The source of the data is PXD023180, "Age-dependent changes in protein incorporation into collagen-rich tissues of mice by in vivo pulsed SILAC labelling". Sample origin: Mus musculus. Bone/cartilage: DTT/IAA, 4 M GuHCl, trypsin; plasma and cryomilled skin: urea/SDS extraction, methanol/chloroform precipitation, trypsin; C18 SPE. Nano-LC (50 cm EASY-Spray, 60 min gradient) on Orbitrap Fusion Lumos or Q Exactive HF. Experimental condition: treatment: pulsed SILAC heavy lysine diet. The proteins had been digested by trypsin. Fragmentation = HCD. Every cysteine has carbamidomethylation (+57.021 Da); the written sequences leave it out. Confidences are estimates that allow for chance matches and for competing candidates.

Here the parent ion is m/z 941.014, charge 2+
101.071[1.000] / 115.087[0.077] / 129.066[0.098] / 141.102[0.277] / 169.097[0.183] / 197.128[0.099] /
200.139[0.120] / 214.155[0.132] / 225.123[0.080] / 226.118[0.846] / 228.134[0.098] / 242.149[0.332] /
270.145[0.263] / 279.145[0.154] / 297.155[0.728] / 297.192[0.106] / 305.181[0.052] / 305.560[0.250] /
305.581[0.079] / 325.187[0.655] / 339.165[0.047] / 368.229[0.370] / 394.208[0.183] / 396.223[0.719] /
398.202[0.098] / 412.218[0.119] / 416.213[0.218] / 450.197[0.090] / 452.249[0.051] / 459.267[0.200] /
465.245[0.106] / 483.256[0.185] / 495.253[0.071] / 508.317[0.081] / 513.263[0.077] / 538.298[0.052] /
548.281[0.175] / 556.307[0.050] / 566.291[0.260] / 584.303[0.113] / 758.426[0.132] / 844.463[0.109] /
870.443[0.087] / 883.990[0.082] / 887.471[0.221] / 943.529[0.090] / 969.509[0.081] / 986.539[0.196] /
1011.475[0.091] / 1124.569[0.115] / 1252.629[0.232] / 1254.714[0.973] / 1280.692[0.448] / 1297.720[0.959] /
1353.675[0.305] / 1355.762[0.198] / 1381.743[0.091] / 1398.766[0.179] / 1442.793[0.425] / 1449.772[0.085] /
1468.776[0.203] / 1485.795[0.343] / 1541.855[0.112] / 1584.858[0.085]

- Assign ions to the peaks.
  101.071: immonium Q; 1297.720: y12; 226.118: PQ internal; 297.155: b3; 396.223: b4; 325.187: PQV internal; 1280.692: y12-17; 368.229: a4; 1485.795: y14; 141.102: a2; 566.291: b6-18; 887.471: y8; 416.213: QVST internal; 1468.776: y14-17; 459.267: y4; 986.539: y9; 483.256: b5; 169.097: b2; 1398.766: y13; 279.145: b3-18; 758.426: y7; 200.139: QV-28 internal; 412.218: PQVS internal; 584.303: b6; 465.245: b5-18; 228.134: QV internal; 1381.743: y13-17; 870.443: y8-17; 1584.858: y15; 969.509: y9-17; 513.263: PQVST internal; 556.307: a6

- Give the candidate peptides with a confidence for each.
  * APQVSTPTLVEAAR(cit)NLGR	probable, 85%

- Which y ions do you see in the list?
  y4, y7, y8, y9, y12, y13, y14 and y15.

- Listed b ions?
  b2, b3, b4, b5 and b6.